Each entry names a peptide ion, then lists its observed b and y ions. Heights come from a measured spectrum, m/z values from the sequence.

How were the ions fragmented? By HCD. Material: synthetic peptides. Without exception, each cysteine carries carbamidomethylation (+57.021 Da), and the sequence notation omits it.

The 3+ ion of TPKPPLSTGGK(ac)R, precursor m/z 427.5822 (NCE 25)
pic 175.119 / 300 y1
pic 199.108 / 500 b2
pic 201.627 / 100 y3++
pic 230.137 / 800 y4++
pic 261.158 / 5400 b5++
pic 280.661 / 2500 y5++
pic 317.700 / 900 b6++
pic 324.177 / 1000 y6++
pic 327.203 / 500 b3
pic 345.224 / 300 y2
pic 361.216 / 800 b7++
pic 402.246 / 2000 y3
pic 411.740 / 300 b8++
pic 424.255 / 2000 b4
pic 459.267 / 10000 y4
pic 468.761 / 600 b10++
pic 477.772 / 1899 y9++
pic 521.308 / 700 b5
pic 541.819 / 800 y10++
pic 560.315 / 5200 y5
pic 590.346 / 800 y11++
pic 634.392 / 2900 b6
pic 647.347 / 7500 y6
pic 721.424 / 1400 b7
pic 760.431 / 400 y7
pic 822.472 / 300 b8
pic 857.484 / 100 y8
pic 954.537 / 300 y9

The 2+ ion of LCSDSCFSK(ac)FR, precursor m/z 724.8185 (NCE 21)
pic 175.119 / 800 y1
pic 274.122 / 5498 b2
pic 322.187 / 1500 y2
pic 361.154 / 700 b3
pic 476.181 / 1100 b4
pic 492.293 / 900 y3
pic 563.213 / 500 b5
pic 579.325 / 1600 y4
pic 588.261 / 400 y9++
pic 668.276 / 4299 y10++
pic 723.244 / 400 b6
pic 726.393 / 1600 y5
pic 870.312 / 500 b7
pic 886.424 / 1400 y6
pic 957.344 / 100 b8
pic 973.456 / 2100 y7
pic 1088.483 / 1700 y8
pic 1127.450 / 500 b9
pic 1175.515 / 10000 y9
pic 1274.518 / 500 b10
pic 1335.546 / 400 y10

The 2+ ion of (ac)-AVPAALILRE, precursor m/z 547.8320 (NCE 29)
pic 213.123 / 400 b2
pic 304.162 / 200 y2
pic 310.176 / 100 b3
pic 381.213 / 100 b4
pic 417.246 / 500 y3
pic 441.774 / 10000 y8++
pic 452.250 / 200 b5
pic 491.308 / 400 y9++
pic 530.330 / 700 y4
pic 565.334 / 100 b6
pic 643.414 / 700 y5
pic 714.451 / 1200 y6
pic 785.488 / 700 y7
pic 882.541 / 2300 y8

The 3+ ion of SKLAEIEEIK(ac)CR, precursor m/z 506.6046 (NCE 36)
pic 175.119 / 1801 y1
pic 216.134 / 1100 b2
pic 253.131 / 900 y3++
pic 309.673 / 700 y4++
pic 329.218 / 600 b3
pic 335.150 / 4399 y2
pic 400.255 / 800 b4
pic 505.255 / 10000 y3
pic 529.298 / 3301 b5
pic 618.339 / 5400 y4
pic 642.382 / 1500 b6
pic 747.382 / 5498 y5
pic 771.425 / 600 b7
pic 876.424 / 2000 y6
pic 900.467 / 900 b8
pic 989.508 / 100 y7

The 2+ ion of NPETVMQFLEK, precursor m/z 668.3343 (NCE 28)
pic 147.113 / 2400 y1
pic 212.103 / 3000 b2
pic 276.155 / 1500 y2
pic 341.146 / 2100 b3
pic 442.193 / 1100 b4
pic 536.308 / 1899 y4
pic 541.262 / 500 b5
pic 562.786 / 100 y9++
pic 611.313 / 10000 y10++
pic 664.366 / 2700 y5
pic 672.302 / 200 b6
pic 795.407 / 8599 y6
pic 800.361 / 200 b7
pic 894.475 / 3799 y7
pic 995.523 / 6299 y8
pic 1124.566 / 2800 y9
pic 1221.618 / 400 y10

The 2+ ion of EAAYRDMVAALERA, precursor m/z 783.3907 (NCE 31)
pic 201.087 / 3201 b2
pic 246.156 / 1899 y2
pic 272.124 / 4900 b3
pic 435.187 / 500 b4
pic 488.283 / 300 y4
pic 566.301 / 1899 y10++
pic 630.357 / 800 y6
pic 647.832 / 2900 y11++
pic 683.351 / 4299 y12++
pic 718.869 / 10000 y13++
pic 729.425 / 400 y7
pic 860.466 / 600 y8
pic 975.493 / 700 y9
pic 1078.499 / 400 b10
pic 1131.594 / 2200 y10
pic 1294.657 / 700 y11
pic 1320.625 / 1000 b12

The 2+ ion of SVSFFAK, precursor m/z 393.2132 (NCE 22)
pic 147.113 / 100 y1
pic 187.108 / 2200 b2
pic 218.150 / 300 y2
pic 274.140 / 100 b3
pic 349.697 / 100 y6++
pic 365.218 / 400 y3
pic 512.287 / 400 y4
pic 599.319 / 10000 y5
pic 698.387 / 200 y6

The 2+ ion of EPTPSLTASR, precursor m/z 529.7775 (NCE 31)
pic 175.119 / 400 y1
pic 227.103 / 300 b2
pic 262.151 / 700 y2
pic 328.150 / 200 b3
pic 333.188 / 1700 y3
pic 366.206 / 10000 y7++
pic 416.730 / 1700 y8++
pic 434.236 / 4700 y4
pic 465.256 / 200 y9++
pic 547.320 / 2800 y5
pic 634.352 / 3601 y6
pic 731.405 / 8301 y7
pic 832.452 / 2100 y8